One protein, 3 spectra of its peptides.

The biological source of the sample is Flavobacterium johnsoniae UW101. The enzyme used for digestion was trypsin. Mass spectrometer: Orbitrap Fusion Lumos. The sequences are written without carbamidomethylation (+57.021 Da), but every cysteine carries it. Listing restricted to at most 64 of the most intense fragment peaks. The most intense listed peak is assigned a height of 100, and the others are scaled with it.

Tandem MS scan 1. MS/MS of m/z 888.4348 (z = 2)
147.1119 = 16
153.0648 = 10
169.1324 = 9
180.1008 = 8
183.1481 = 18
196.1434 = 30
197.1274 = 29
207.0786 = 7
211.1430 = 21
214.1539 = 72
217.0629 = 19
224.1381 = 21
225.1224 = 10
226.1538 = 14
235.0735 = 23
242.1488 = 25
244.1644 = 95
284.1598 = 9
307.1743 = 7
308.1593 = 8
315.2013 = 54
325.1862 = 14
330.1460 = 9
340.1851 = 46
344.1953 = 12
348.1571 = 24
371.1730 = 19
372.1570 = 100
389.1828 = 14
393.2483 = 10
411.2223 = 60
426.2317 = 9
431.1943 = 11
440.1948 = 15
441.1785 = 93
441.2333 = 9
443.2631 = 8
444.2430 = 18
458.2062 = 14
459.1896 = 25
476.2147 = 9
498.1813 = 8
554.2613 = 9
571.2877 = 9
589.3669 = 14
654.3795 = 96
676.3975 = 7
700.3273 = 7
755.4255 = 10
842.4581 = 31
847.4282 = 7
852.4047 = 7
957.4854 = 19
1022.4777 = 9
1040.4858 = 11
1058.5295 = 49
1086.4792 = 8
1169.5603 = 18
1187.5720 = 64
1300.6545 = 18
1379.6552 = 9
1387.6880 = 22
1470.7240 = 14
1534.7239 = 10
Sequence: QIM(+15.99)SIETDSTPLEAPK
How sure: 99%
Other contenders: -
Marked peaks:
147.1119 = 16 <y1>
153.0648 = 10 <none>
169.1324 = 9 <none>
180.1008 = 8 <none>
183.1481 = 18 <PL-CO internal>
196.1434 = 30 <none>
197.1274 = 29 <none>
207.0786 = 7 <M(+15.99)S-CO internal>
211.1430 = 21 <PL internal>
214.1539 = 72 <a2>
217.0629 = 19 <M(+15.99)S-H2O internal>
224.1381 = 21 <b2-H2O>
225.1224 = 10 <b2-NH3>
226.1538 = 14 <y2-H2O>
235.0735 = 23 <M(+15.99)S internal>
242.1488 = 25 <b2>
244.1644 = 95 <y2>
284.1598 = 9 <none>
307.1743 = 7 <none>
308.1593 = 8 <none>
315.2013 = 54 <y3>
325.1862 = 14 <b3-CH4SO>
330.1460 = 9 <IM(+15.99)S-H2O internal>
340.1851 = 46 <PLE internal>
344.1953 = 12 <none>
348.1571 = 24 <IM(+15.99)S internal>
371.1730 = 19 <b3-H2O>
372.1570 = 100 <b3-NH3>
389.1828 = 14 <b3>
393.2483 = 10 <none>
411.2223 = 60 <PLEA internal>
426.2317 = 9 <y4-H2O>
431.1943 = 11 <none>
440.1948 = 15 <none>
441.1785 = 93 <none>
441.2333 = 9 <TPLE internal>
443.2631 = 8 <none>
444.2430 = 18 <y4>
458.2062 = 14 <b4-H2O>
459.1896 = 25 <b4-NH3>
476.2147 = 9 <b4>
498.1813 = 8 <none>
554.2613 = 9 <none>
571.2877 = 9 <b5-H2O>
589.3669 = 14 <none>
654.3795 = 96 <y6>
676.3975 = 7 <none>
700.3273 = 7 <b6-H2O>
755.4255 = 10 <y7>
842.4581 = 31 <y8>
847.4282 = 7 <none>
852.4047 = 7 <none>
957.4854 = 19 <y9>
1022.4777 = 9 <none>
1040.4858 = 11 <none>
1058.5295 = 49 <y10>
1086.4792 = 8 <none>
1169.5603 = 18 <y11-H2O>
1187.5720 = 64 <y11>
1300.6545 = 18 <y12>
1379.6552 = 9 <none>
1387.6880 = 22 <y13>
1470.7240 = 14 <y14-CH4SO>
1534.7239 = 10 <y14>

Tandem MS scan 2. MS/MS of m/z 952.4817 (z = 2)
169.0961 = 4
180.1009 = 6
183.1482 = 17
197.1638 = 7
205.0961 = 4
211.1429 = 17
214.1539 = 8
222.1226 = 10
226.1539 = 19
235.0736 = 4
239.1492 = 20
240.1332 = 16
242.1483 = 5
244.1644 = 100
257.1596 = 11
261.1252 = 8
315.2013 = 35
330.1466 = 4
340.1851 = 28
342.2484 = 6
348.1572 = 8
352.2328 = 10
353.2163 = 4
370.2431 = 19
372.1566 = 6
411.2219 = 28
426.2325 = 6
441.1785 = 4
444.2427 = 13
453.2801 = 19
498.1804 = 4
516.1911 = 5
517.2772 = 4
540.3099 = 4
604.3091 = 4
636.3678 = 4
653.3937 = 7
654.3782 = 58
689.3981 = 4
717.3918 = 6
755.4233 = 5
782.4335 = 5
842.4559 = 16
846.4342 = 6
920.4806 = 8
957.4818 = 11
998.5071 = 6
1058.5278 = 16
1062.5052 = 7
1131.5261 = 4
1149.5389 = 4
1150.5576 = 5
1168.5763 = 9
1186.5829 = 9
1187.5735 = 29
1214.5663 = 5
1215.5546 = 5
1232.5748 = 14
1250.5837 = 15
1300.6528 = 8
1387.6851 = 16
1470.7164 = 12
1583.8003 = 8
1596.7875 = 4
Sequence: KQIM(+15.99)SIETDSTPLEAPK
How sure: 99%
Other contenders: -
Marked peaks:
169.0961 = 4 <AP internal>
180.1009 = 6 <none>
183.1482 = 17 <PL-CO internal>
197.1638 = 7 <none>
205.0961 = 4 <none>
211.1429 = 17 <PL internal>
214.1539 = 8 <QI-CO internal>
222.1226 = 10 <none>
226.1539 = 19 <y2-H2O>
235.0736 = 4 <M(+15.99)S internal>
239.1492 = 20 <b2-H2O>
240.1332 = 16 <b2-NH3>
242.1483 = 5 <QI internal>
244.1644 = 100 <y2>
257.1596 = 11 <b2>
261.1252 = 8 <IM(+15.99) internal>
315.2013 = 35 <y3>
330.1466 = 4 <IM(+15.99)S-H2O internal>
340.1851 = 28 <PLE internal>
342.2484 = 6 <a3>
348.1572 = 8 <IM(+15.99)S internal>
352.2328 = 10 <b3-H2O>
353.2163 = 4 <b3-NH3>
370.2431 = 19 <b3>
372.1566 = 6 <none>
411.2219 = 28 <PLEA internal>
426.2325 = 6 <y4-H2O>
441.1785 = 4 <none>
444.2427 = 13 <y4>
453.2801 = 19 <b4-CH4SO>
498.1804 = 4 <none>
516.1911 = 5 <none>
517.2772 = 4 <b4>
540.3099 = 4 <b5-CH4SO>
604.3091 = 4 <b5>
636.3678 = 4 <y6-H2O>
653.3937 = 7 <b6-CH4SO>
654.3782 = 58 <y6>
689.3981 = 4 <a6>
717.3918 = 6 <b6>
755.4233 = 5 <y7>
782.4335 = 5 <b7-CH4SO>
842.4559 = 16 <y8>
846.4342 = 6 <b7>
920.4806 = 8 <precursor-CH4SO²⁺>
957.4818 = 11 <y9>
998.5071 = 6 <b9-CH4SO>
1058.5278 = 16 <y10>
1062.5052 = 7 <b9>
1131.5261 = 4 <b10-H2O>
1149.5389 = 4 <b10>
1150.5576 = 5 <none>
1168.5763 = 9 <none>
1186.5829 = 9 <b11-CH4SO>
1187.5735 = 29 <y11>
1214.5663 = 5 <none>
1215.5546 = 5 <none>
1232.5748 = 14 <b11-H2O>
1250.5837 = 15 <b11>
1300.6528 = 8 <y12>
1387.6851 = 16 <y13>
1470.7164 = 12 <y14-CH4SO>
1583.8003 = 8 <y15-CH4SO>
1596.7875 = 4 <none>

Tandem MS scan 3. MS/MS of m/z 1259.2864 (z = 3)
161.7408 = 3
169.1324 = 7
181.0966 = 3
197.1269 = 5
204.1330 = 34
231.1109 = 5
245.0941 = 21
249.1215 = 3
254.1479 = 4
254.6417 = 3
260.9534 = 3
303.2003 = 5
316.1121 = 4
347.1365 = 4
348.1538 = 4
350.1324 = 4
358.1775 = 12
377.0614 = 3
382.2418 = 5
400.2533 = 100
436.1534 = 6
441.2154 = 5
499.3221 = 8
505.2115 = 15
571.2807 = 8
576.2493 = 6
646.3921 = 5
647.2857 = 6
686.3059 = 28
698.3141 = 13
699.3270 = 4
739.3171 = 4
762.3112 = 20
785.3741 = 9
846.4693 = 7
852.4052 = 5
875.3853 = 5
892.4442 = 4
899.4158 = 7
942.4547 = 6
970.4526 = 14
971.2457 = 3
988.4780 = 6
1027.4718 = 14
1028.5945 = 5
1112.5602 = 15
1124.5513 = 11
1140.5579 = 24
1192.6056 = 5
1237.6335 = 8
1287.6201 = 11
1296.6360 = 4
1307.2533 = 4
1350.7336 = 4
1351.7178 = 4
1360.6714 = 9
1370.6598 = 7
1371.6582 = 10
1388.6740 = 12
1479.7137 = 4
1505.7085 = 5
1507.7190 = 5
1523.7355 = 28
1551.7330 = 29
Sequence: ADRLDDVNAGLFTYPM(+15.99)LM(+15.99)AADILLYDAEFVPVGK
How sure: 99%
Other contenders: -
Marked peaks:
161.7408 = 3 <none>
169.1324 = 7 <VP-CO internal>
181.0966 = 3 <none>
197.1269 = 5 <VP internal>
204.1330 = 34 <y2>
231.1109 = 5 <FT-H2O internal>
245.0941 = 21 <PM(+15.99) internal>
249.1215 = 3 <FT internal>
254.1479 = 4 <PVG internal>
254.6417 = 3 <none>
260.9534 = 3 <none>
303.2003 = 5 <y3>
316.1121 = 4 <DAE internal>
347.1365 = 4 <none>
348.1538 = 4 <AEF internal>
350.1324 = 4 <YDA internal>
358.1775 = 12 <PM(+15.99)L internal>
377.0614 = 3 <none>
382.2418 = 5 <y4-H2O>
400.2533 = 100 <y4>
436.1534 = 6 <none>
441.2154 = 5 <none>
499.3221 = 8 <y5>
505.2115 = 15 <PM(+15.99)LM(+15.99) internal>
571.2807 = 8 <b5>
576.2493 = 6 <PM(+15.99)LM(+15.99)A internal>
646.3921 = 5 <y6>
647.2857 = 6 <PM(+15.99)LM(+15.99)AA internal>
686.3059 = 28 <b6>
698.3141 = 13 <none>
699.3270 = 4 <none>
739.3171 = 4 <none>
762.3112 = 20 <none>
785.3741 = 9 <b7>
846.4693 = 7 <y8>
852.4052 = 5 <none>
875.3853 = 5 <none>
892.4442 = 4 <none>
899.4158 = 7 <b8>
942.4547 = 6 <a9>
970.4526 = 14 <b9>
971.2457 = 3 <none>
988.4780 = 6 <none>
1027.4718 = 14 <b10>
1028.5945 = 5 <none>
1112.5602 = 15 <a11>
1124.5513 = 11 <y10>
1140.5579 = 24 <b11>
1192.6056 = 5 <none>
1237.6335 = 8 <y11>
1287.6201 = 11 <b12>
1296.6360 = 4 <none>
1307.2533 = 4 <none>
1350.7336 = 4 <y12>
1351.7178 = 4 <none>
1360.6714 = 9 <a13>
1370.6598 = 7 <b13-H2O>
1371.6582 = 10 <b13-NH3>
1388.6740 = 12 <b13>
1479.7137 = 4 <none>
1505.7085 = 5 <none>
1507.7190 = 5 <none>
1523.7355 = 28 <a14>
1551.7330 = 29 <b14>

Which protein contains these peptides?
Tryptophan--tRNA ligase (Fjoh_0990, A5FLA4).

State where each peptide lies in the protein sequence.
ADRLDDVNAGLFTYPMLMAADILLYDAEFVPVGK (114-147), KQIMSIETDSTPLEAPK (212-228), QIMSIETDSTPLEAPK (213-228).

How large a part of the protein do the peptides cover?
Sequence coverage is 16% (51 of 324 residues).